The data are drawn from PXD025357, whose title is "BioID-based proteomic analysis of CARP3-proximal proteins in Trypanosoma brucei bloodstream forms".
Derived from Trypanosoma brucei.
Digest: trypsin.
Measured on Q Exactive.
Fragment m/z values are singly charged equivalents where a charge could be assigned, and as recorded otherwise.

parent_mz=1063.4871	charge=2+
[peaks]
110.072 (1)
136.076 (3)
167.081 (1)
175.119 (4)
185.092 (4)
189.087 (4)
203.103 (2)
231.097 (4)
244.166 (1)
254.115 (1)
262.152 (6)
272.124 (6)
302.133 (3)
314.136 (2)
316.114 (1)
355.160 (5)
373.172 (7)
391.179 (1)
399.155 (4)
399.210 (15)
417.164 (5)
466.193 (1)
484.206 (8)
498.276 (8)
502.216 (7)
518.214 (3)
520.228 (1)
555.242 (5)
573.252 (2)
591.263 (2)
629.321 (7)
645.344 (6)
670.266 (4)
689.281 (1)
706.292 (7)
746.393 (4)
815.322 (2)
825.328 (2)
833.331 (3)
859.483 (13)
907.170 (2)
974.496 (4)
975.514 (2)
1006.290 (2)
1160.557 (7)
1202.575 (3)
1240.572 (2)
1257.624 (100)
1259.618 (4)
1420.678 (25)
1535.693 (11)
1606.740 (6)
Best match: STTTEADYPGEDLTFVHSR
Match confidence: near certain
Chemical formula: C91H136N24O35; Calculated monoisotopic mass: 2124.9600 Da; Error: -0.2 ppm; Share of listed intensity explained: 83%; Protein: Calpain, putative cysteine peptidase, Clan CA, family C2, putative (TB927.1.2120, Q4GZ09); Protein's organism: Trypanosoma brucei; Precursor neutral mass: 2124.960 Da
Ions assigned:
y(11) 1257.624
y(12) 1420.678
y(3) 399.210
y(7) 859.483
y(13) 1535.693
y(4) 498.276
b(7) 706.292
b(4)-H2O 373.172
b(5)-H2O 502.216
y(11)^2+ 629.321
y(10) 1160.557
y(2) 262.152
b(3)-H2O 272.124
y(14) 1606.740
y(5) 645.344
int TEAD 417.164
y(6) 746.393
y(8) 974.496
int TT-H2O 185.092
y(1) 175.119
int TE 231.097
b(2) 189.087
imm Y 136.076
int TEA 302.133
b(6)-H2O 573.252
y(11)-NH3 1240.572
int TT 203.103
b(6) 591.263
b(5) 520.228
int EAD 316.114
imm H 110.072
b(4) 391.179